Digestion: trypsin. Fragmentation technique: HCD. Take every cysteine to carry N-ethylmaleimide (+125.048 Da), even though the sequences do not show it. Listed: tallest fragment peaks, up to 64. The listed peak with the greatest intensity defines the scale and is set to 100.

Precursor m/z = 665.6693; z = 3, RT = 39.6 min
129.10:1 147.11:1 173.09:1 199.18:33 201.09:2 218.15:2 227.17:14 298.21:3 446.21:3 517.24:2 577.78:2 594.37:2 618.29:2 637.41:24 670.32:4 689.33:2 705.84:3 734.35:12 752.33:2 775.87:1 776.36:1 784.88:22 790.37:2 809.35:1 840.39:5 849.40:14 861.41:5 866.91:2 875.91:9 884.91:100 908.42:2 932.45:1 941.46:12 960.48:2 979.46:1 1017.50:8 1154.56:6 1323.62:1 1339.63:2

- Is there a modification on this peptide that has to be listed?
  No modification to report.

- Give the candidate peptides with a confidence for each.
  IIAETGAGQHGVATATACAK
Probability: 0.99

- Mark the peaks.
  y18++ 884.91, a2 199.18, y16++ 784.88, y17++ 849.40, b2 227.17, y19++ 941.46, y15++ 734.35, y18-H2O++ 875.91, y10 1017.50, y11 1154.56, y8 861.41, y17-H2O++ 840.39, y13++ 670.32, y3 446.21, b3 298.21, y14++ 705.84, y7 790.37, y5 618.29, y11++ 577.78, y4 517.24, y2 218.15, y6 689.33, y9 960.48, y13 1339.63, int. AE 201.09, y16-H2O++ 775.87, y1 147.11, y19-H2O++ 932.45, y1-H2O 129.10, y16-NH3++ 776.36, int. AT 173.09